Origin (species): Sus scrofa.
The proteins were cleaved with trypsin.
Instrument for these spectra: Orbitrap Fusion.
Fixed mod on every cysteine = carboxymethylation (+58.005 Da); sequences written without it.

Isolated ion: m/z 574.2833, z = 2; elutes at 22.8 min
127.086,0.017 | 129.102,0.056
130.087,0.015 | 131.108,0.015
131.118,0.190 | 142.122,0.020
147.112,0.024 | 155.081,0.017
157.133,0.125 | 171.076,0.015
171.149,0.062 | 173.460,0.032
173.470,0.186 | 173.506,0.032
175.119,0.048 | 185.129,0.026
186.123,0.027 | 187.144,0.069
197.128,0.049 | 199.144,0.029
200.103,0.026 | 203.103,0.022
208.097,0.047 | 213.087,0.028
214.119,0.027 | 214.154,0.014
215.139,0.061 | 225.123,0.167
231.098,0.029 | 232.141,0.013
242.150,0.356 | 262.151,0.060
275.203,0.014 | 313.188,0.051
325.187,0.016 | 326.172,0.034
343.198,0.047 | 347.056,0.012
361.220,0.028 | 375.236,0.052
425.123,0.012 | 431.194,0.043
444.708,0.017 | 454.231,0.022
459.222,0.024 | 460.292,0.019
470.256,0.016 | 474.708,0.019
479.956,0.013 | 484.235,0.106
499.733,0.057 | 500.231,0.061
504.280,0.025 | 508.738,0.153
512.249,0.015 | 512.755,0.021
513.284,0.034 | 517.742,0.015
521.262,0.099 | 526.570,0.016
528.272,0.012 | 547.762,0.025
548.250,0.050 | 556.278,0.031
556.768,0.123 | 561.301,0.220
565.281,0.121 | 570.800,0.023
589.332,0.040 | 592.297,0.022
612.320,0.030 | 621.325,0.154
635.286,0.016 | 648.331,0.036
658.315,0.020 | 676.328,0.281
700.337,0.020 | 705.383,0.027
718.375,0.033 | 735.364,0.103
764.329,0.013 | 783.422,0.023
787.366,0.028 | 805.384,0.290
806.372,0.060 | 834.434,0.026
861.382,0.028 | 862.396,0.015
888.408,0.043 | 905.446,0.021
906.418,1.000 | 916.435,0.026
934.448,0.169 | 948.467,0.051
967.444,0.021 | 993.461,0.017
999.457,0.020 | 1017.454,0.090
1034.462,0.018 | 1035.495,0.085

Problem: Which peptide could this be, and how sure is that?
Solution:
1. LQTEN[Deamidated]GELSR, confident

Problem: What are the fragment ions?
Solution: 175.12 = y1 | 203.10 = int TE-CO | 213.09 = int TE-H2O | 214.15 = a2 | 225.12 = b2-NH3 | 231.10 = int TE | 242.15 = b2 | 262.15 = y2 | 325.19 = b3-H2O | 326.17 = b3-NH3 | 343.20 = b3 | 375.24 = y3 | 444.71 = y8-H2O 2+ | 454.23 = b4-H2O | 504.28 = y4 | 508.74 = y9-H2O 2+ | 517.74 = y9 2+ | 561.30 = y5 | 565.28 = p-H2O 2+ | 658.32 = y6-H2O | 676.33 = y6 | 787.37 = y7-H2O | 888.41 = y8-H2O | 906.42 = y8 | 1017.45 = y9-NH3

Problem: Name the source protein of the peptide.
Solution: Myosin-7 (MYH7, P79293), residues 1280 to 1289; it is shared, with other genes numbering 22.

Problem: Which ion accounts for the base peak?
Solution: Peak m/z 906.418 -> y8: the last 8 residues (TENGELSR), charge 1+.